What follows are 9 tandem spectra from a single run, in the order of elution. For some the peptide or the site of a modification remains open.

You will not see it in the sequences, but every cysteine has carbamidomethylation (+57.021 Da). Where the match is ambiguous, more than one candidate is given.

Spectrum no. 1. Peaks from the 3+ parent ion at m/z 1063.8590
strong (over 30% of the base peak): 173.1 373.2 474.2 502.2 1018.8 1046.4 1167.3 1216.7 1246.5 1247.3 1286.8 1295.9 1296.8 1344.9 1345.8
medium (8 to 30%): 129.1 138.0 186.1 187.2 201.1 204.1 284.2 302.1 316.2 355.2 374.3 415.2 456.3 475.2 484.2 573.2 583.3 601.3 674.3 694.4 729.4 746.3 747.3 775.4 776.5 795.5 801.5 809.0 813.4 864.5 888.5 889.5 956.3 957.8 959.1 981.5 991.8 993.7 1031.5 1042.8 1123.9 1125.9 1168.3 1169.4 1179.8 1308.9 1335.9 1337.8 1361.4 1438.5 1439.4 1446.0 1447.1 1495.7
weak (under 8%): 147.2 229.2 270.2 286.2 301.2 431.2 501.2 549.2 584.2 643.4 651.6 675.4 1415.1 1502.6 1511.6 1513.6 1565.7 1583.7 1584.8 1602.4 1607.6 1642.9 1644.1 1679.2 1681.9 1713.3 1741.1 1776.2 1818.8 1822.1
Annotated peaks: 129.1 y(1)-H2O, 147.2 y(1), 173.1 a(2), 187.2 y(3) 2+ or b(4) 2+, 201.1 b(2), 301.2 b(6) 2+, 316.2 b(3), 355.2 b(4)-H2O or y(3)-H2O, 373.2 y(3) or b(4), 456.3 y(4)-H2O, 474.2 y(4), 475.2 y(4) 13C, 484.2 b(5)-H2O, 502.2 b(5), 573.2 y(5), 583.3 b(6)-H2O, 601.3 b(6), 674.3 y(6), 775.4 y(7), 776.5 y(7) 13C, 888.5 y(8), 956.3 y(17) 2+, 957.8 y(18)-H3PO4 2+, 959.1 y(27) 3+, 1031.5 p-H3PO4 3+, 1046.4 b(21)-H3PO4 2+, 1123.9 y(20) 2+, 1167.3 y(22)-H3PO4 2+, 1216.7 y(11), 1246.5 y(24)-H3PO4 2+, 1295.9 y(25)-H3PO4 2+, 1335.9 y(25)-H2O 2+, 1344.9 y(25) 2+ or y(12), 1495.7 y(28) 2+, 1502.6 y(29)-H3PO4 2+, 1565.7 b(16), 1681.9 y(15)
Possible sequences: {"SLDGEVGTGQYATTKGIS(+79.97)QTNLITTVTPEK": "likely", "SLDGEVGTGQYATTKGISQT(+79.97)NLITTVTPEK": "unlikely", "SLDGEVGTGQYATT(+79.97)KGISQTNLITTVTPEK": "unlikely", "SLDGEVGTGQYAT(+79.97)TKGISQTNLITTVTPEK": "unlikely"}
Observed mass: 3188.555 Da

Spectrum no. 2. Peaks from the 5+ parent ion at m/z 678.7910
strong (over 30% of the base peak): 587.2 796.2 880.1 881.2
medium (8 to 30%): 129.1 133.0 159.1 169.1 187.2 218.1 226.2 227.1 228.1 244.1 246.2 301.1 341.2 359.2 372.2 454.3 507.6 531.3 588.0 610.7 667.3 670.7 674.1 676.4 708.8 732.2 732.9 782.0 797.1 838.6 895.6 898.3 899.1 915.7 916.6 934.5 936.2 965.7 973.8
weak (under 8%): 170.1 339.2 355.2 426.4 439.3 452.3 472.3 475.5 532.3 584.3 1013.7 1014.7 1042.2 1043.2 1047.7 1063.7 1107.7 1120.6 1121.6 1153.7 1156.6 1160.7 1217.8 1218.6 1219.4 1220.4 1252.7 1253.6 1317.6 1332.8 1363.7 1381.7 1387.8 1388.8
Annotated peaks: 129.1 y(1)-H2O, 226.2 b(2)-H2O, 227.1 b(2)-NH3, 244.1 b(2), 301.1 b(3), 372.2 b(4), 454.3 b(5)-NH3, 584.3 b(6), 587.2 y(16) 3+, 610.7 y(17) 3+, 676.4 y(19) 3+, 732.9 y(21) 3+, 796.2 y(14) 2+, 880.1 y(16) 2+, 898.3 y(26) 3+, 915.7 y(17) 2+, 934.5 b(28) 3+, 936.2 y(27) 3+, 973.8 y(28) 3+, 1013.7 y(19) 2+, 1042.2 y(20) 2+, 1153.7 y(10), 1220.4 y(23) 2+, 1252.7 y(11), 1253.6 y(11) 13C, 1363.7 b(14)
Possible sequences: {"DQGAVLLGPVKDLGPVAPAPIKVQDHIASELLK at M+1": "confident"}
Monoisotopic mass: 3387.9130 Da
Cleavages seen: 16 of 32
Observed mass: 3388.919 Da (M+1 peak)

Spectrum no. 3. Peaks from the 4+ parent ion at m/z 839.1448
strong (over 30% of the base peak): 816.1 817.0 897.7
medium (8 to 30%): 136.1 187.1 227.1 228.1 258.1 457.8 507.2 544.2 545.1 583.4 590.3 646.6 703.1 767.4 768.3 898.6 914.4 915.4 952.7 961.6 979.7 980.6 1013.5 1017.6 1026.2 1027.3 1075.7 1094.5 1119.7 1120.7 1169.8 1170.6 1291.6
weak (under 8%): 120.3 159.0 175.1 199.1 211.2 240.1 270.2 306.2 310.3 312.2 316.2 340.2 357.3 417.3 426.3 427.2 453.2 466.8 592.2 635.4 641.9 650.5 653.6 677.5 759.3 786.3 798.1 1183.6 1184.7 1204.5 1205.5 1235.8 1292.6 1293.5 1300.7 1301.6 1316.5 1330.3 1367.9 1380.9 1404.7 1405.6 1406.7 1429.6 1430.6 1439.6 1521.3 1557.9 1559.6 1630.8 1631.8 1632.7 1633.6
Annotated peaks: 136.1 immonium Y, 175.1 y(1), 211.2 b(2)-NH3, 227.1 y(3) 2+, 228.1 b(2), 306.2 y(2), 453.2 y(3), 507.2 b(9) 2+, 590.3 y(4), 646.6 y(11) 2+, 703.1 y(12) 2+, 767.4 b(7), 816.1 y(14) 2+, 897.7 y(15) 2+, 914.4 b(8), 961.6 y(16) 2+, 1013.5 b(9), 1026.2 y(17) 2+, 1075.7 y(18) 2+, 1169.8 y(20) 2+, 1183.6 b(11)-H2O, 1204.5 y(10), 1205.5 y(10) 13C, 1291.6 y(11), 1300.7 b(12), 1404.7 y(12), 1405.6 y(12) 13C, 1429.6 b(13), 1630.8 y(14), 1631.8 y(14) 13C
Possible sequences: {"VQGYDGFFVTSVEQYPELSDSANNIHFMR at M+3": "confident"}
Monoisotopic mass: 3349.5350 Da
Cleavages seen: 16 of 28
Observed mass: 3352.550 Da (M+3 peak)

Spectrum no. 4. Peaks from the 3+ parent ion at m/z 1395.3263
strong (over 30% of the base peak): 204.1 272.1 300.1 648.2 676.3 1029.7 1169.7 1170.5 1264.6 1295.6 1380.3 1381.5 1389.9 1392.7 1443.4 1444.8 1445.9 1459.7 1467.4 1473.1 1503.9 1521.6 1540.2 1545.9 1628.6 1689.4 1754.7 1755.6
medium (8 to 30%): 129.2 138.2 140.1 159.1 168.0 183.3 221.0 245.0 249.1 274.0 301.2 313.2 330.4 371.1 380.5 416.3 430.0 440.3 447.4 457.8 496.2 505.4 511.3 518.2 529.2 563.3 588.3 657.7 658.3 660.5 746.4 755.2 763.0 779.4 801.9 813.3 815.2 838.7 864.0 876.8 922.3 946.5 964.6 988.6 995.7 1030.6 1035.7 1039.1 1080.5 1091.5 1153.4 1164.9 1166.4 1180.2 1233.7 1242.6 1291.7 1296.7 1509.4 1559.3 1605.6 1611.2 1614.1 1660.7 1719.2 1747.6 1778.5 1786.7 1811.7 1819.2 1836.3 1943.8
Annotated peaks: 159.1 immonium W, 272.1 a(2), 300.1 b(2), 313.2 y(2)-H2O, 563.3 y(4), 658.3 b(6)-H2O or y(12) 2+, 660.5 y(5), 676.3 b(6), 763.0 y(14) 2+, 864.0 y(16) 2+, 1029.7 y(19) 2+, 1295.6 y(38) 3+, 1380.3 y(26) 2+, 1467.4 y(28) 2+, 1521.6 b(15), 1754.7 y(34) 2+
Possible sequences: {"WLFTGAPSSM(+15.99)GVSSPSDMGVDMEATTPLGTQVAPTPTMRR at M+1": "probable"}
Monoisotopic mass: 4181.9530 Da
Cleavages seen: 10 of 39
Observed mass: 4182.957 Da (M+1 peak)

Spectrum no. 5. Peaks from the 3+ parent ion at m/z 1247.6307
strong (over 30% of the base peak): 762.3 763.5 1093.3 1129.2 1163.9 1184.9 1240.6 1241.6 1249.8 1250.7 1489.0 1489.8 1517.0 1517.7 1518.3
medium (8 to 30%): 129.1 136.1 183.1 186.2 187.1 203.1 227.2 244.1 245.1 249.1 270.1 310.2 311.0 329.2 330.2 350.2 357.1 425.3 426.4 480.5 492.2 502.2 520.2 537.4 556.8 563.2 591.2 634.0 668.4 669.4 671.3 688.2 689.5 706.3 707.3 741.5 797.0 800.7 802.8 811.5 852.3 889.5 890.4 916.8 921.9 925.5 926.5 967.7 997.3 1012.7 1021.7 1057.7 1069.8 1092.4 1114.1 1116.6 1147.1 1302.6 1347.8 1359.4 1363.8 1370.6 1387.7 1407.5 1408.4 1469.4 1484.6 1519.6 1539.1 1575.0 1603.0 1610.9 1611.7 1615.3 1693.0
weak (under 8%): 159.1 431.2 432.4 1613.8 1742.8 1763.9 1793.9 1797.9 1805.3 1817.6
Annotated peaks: 129.1 y(1)-H2O, 136.1 immonium Y, 159.1 a(2), 187.1 b(2), 244.1 b(3), 310.2 y(2), 329.2 a(4), 357.1 b(4), 480.5 y(4), 502.2 b(5)-H2O, 520.2 b(5), 537.4 y(5), 591.2 b(6), 688.2 b(7)-H2O, 706.3 b(7), 762.3 y(8), 925.5 y(9), 1012.7 b(19)-H2O 2+, 1021.7 b(19) 2+, 1163.9 b(23) 2+, 1184.9 y(35) 3+, 1240.6 y(12), 1249.8 b(25) 2+ or b(12), 1407.5 b(28) 2+, 1489.0 b(29) 2+, 1517.0 y(30) 2+
Possible sequences: {"GEGLYADPYGLLHEGRLSLAAAAGDPFAYPGAGGLYK at M+3": "probable"}
Monoisotopic mass: 3736.8526 Da
Cleavages seen: 14 of 36
Observed mass: 3739.870 Da (M+3 peak)

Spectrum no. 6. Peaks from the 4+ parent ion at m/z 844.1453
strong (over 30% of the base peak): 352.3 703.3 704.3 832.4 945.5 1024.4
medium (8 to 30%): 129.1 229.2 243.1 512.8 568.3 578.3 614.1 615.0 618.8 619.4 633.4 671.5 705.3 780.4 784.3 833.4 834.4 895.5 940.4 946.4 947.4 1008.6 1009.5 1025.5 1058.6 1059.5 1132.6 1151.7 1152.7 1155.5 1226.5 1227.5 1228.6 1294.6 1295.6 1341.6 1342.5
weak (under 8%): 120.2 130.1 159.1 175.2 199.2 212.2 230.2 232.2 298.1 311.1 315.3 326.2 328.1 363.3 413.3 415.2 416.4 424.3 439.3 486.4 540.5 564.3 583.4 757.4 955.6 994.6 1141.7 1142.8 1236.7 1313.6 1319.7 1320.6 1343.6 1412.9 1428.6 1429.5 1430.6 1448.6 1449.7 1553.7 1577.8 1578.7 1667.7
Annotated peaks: 120.2 immonium F, 175.2 y(1), 212.2 b(2)-H2O, 230.2 b(2), 232.2 y(2), 352.3 y(6) 2+, 363.3 y(3), 486.4 b(4), 512.8 b(8) 2+, 578.3 b(9) 2+, 614.1 b(10) 2+, 633.4 b(5), 671.5 b(11) 2+, 703.3 y(6), 704.3 y(6) 13C, 780.4 b(6), 832.4 y(7), 833.4 y(7) 13C, 895.5 b(7), 945.5 y(8), 946.4 y(8) 13C, 1024.4 b(8), 1025.5 b(8) 13C, 1058.6 y(9), 1059.5 y(9) 13C, 1155.5 b(9), 1226.5 b(10), 1313.6 a(11), 1319.7 y(12), 1320.6 y(12) 13C, 1341.6 b(11), 1342.5 b(11) 13C, 1448.6 y(13), 1449.7 y(13) 13C, 1577.8 y(14), 1578.7 y(14) 13C
Possible sequences: {"KTQQFFDEMADP(+15.99)DLLEESSSLLEPNEMGR at M+1": "probable", "KTQQFFDEM(+15.99)ADPDLLEESSSLLEPNEMGR at M+1": "unlikely"}
Monoisotopic mass: 3371.5174 Da
Cleavages seen: 19 of 28
Observed mass: 3372.552 Da (M+1 peak)

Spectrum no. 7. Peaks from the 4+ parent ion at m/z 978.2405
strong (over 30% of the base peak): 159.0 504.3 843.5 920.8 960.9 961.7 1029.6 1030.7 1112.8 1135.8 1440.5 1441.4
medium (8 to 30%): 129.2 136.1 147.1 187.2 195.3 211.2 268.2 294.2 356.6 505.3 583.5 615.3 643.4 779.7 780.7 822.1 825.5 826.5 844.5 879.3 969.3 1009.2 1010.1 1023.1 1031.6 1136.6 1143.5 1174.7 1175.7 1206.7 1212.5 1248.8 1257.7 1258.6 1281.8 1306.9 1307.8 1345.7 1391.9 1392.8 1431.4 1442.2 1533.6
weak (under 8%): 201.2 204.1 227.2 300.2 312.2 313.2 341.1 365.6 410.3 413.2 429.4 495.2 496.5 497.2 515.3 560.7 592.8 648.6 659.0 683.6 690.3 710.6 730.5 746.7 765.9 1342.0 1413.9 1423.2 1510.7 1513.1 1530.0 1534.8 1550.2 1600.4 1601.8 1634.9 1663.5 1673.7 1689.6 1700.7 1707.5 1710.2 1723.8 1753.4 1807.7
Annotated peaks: 129.2 y(1)-H2O, 136.1 immonium Y, 147.1 y(1), 159.0 immonium W, 195.3 b(2), 204.1 y(3) 2+, 294.2 y(2) or b(3), 504.3 y(4), 505.3 y(4) 13C, 515.3 b(9) 2+, 615.3 a(6), 643.4 b(6), 825.5 b(8)-H2O, 843.5 b(8), 844.5 b(8) 13C, 960.9 y(25) 3+, 1029.6 b(9), 1135.8 b(30) 3+, 1306.9 y(22) 2+, 1391.9 y(24) 2+, 1431.4 y(25)-H2O 2+, 1440.5 y(25) 2+, 1533.6 y(26) 2+
Possible sequences: {"HGVSYVSLWPGLVQTEMVKEFMAKEDTPEDPLFK at M+2": "likely"}
Observed mass: 3908.933 Da (M+2 peak)

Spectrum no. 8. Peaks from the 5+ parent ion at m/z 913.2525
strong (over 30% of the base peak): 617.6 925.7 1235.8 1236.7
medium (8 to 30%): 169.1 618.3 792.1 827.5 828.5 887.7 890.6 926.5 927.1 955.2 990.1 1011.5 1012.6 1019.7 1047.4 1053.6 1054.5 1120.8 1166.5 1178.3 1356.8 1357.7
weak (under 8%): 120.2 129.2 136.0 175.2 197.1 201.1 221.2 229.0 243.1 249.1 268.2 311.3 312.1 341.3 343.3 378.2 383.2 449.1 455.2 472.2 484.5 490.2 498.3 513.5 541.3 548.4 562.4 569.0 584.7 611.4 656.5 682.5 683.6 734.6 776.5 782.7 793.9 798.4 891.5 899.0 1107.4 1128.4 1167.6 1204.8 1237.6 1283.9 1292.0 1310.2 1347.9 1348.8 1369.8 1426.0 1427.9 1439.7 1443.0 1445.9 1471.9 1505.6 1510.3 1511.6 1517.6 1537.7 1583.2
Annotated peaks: 120.2 immonium F, 136.0 immonium Y, 175.2 y(1), 221.2 a(2), 249.1 b(2), 472.2 b(4)-H2O, 490.2 b(4), 548.4 y(10) 2+, 611.4 y(5), 682.5 y(6), 734.6 y(14) 2+, 792.1 y(15) 2+, 827.5 y(16) 2+, 890.6 b(14) 2+, 925.7 y(8) or y(18) 2+, 955.2 b(15) 2+, 990.1 y(19) 2+, 1011.5 b(16) 2+, 1047.4 b(17) 2+, 1120.8 b(18) 2+, 1166.5 y(11), 1167.6 y(11) 13C, 1178.3 b(19) 2+, 1235.8 b(20) 2+, 1356.8 b(22) 2+
Possible sequences: {"TFLQELERYKEDNIELAFDDLEPVADDSVAAVDQASHLVR at M+1": "likely", "TFLQELERYKEDNIELAFDDLEPVADDSVAAVDQ(+0.98)ASHLVR": "unlikely"}
Observed mass: 4561.226 Da (M+1 peak)

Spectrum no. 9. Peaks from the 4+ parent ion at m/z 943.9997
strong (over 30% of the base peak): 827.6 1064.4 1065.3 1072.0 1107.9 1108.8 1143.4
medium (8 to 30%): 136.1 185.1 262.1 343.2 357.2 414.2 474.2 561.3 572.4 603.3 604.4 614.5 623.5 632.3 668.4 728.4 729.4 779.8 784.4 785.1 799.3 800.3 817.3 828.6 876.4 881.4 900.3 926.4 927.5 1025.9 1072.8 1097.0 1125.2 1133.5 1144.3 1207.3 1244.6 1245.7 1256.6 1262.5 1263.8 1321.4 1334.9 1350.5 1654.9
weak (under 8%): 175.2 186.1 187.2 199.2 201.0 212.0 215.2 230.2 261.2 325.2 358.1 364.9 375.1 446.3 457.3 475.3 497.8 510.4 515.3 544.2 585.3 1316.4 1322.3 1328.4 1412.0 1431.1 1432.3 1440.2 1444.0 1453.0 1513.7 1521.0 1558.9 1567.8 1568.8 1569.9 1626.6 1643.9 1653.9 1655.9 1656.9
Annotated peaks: 136.1 immonium Y, 201.0 y(2)-NH3, 212.0 b(2)-H2O, 230.2 b(2), 325.2 b(3)-H2O, 343.2 b(3), 364.9 y(7) 2+, 414.2 y(4)-NH3 or y(8) 2+, 446.3 a(4), 457.3 b(4)-NH3, 474.2 b(4), 475.3 b(4) 13C, 544.2 y(5), 603.3 b(5), 728.4 y(7), 729.4 y(7) 13C, 799.3 b(7)-H2O or y(22)-H2O 3+, 817.3 b(7), 827.6 y(8), 828.6 y(8) 13C, 881.4 y(24) 3+, 900.3 y(25) 3+, 926.4 y(9), 1064.4 y(19) 2+, 1107.9 y(20) 2+, 1143.4 y(21) 2+, 1207.3 y(22) 2+, 1263.8 y(23)-H2O 2+, 1321.4 y(24) 2+, 1444.0 y(13), 1558.9 b(14), 1653.9 y(15)
Possible sequences: {"QTIMETLEQGPMQASPNYVPIFKEIVVPSLNVAK at M+1": "probable"}
Monoisotopic mass: 3770.9627 Da
Cleavages seen: 17 of 33
Observed mass: 3771.970 Da (M+1 peak)

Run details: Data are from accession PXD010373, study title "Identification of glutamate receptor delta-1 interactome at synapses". The biological material was derived from Mus musculus. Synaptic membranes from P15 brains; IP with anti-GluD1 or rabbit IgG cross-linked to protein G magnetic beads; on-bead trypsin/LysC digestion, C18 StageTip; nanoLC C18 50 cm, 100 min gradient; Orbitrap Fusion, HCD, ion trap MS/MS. Recorded for this sample: strain: Swiss; material: brain synaptic membrane fraction; time: postnatal day 15; extract: immunoprecipitation, on-bead tryptic digest. Enzyme used for proteolysis: trypsin. The mass spectrometer used was Orbitrap Fusion Lumos, with HCD as the fragmentation method. Fragment tolerance: 0.5 m/z.